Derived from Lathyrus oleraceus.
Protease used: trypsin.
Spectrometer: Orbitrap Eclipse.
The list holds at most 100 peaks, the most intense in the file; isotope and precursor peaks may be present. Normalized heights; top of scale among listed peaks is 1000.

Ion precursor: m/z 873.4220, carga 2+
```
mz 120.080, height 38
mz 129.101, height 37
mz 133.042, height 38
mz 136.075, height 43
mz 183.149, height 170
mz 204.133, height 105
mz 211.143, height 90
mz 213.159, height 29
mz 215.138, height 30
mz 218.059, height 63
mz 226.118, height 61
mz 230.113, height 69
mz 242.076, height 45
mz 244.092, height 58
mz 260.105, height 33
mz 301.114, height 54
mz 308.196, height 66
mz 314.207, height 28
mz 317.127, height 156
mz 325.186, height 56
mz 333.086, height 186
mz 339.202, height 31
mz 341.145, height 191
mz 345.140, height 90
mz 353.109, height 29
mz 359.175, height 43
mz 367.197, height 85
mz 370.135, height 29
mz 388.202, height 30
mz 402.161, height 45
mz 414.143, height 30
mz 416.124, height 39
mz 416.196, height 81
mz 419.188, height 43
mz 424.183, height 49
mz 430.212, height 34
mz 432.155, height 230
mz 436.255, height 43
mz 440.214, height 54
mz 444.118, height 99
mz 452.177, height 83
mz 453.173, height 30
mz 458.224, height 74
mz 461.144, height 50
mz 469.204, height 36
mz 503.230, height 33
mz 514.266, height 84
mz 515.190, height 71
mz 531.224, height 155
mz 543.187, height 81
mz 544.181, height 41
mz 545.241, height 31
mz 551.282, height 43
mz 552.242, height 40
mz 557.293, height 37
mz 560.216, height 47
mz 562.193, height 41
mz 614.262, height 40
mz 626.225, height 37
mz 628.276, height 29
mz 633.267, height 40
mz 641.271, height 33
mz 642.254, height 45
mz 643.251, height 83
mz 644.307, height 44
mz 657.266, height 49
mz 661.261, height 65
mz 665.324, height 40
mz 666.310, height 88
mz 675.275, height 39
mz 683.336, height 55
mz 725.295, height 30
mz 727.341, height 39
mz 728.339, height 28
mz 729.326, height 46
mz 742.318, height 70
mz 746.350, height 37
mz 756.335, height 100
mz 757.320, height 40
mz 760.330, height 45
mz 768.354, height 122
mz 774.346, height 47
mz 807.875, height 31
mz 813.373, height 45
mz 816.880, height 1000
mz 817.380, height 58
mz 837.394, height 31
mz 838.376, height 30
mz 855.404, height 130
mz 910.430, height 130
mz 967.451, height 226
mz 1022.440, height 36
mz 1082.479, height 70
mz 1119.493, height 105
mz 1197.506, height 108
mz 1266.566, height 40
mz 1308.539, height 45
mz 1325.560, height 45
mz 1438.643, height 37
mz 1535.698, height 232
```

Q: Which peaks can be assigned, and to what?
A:
y2 +GK	204.133
y3 +Y	367.197
y4 +F	514.266
y7 +PSD	813.373
y8 +P	910.430
y9 +G	967.451
y10 +D	1082.479
y11 +D	1197.506
y12 +Q	1325.560
y13 +L	1438.643
y14 +P	1535.698
y14 2+	768.354
y15 2+ +P	816.880
b2 +LP	211.143
b3 +P	308.196
y1-H2O	129.101
y12-NH3	1308.539
y15-H2O 2+	807.875
a2	183.149
internal PLQ	339.202
internal PPLQ	436.255
internal PPLQD	551.282
internal PPLQDD	666.310
immonium F	120.080
immonium Y	136.075
y15 2+ M+1	817.380

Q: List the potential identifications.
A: LPPLQDDGPPSDFYGK 99%

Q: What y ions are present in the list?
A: y2, y3, y4, y7, y8, y9, y10, y11, y12, y13, y14 and y15.

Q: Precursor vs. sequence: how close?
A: theoretical_mz=873.4227; error=-0.8 ppm.

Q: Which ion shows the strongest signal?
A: That's y15 2+ at m/z 816.880, in other words the last 15 residues (PPLQDDGPPSDFYGK), charge 2+.

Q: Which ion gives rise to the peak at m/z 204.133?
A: m/z 204.133 is labelled y2, which refers to the last 2 residues (GK), charge 1+.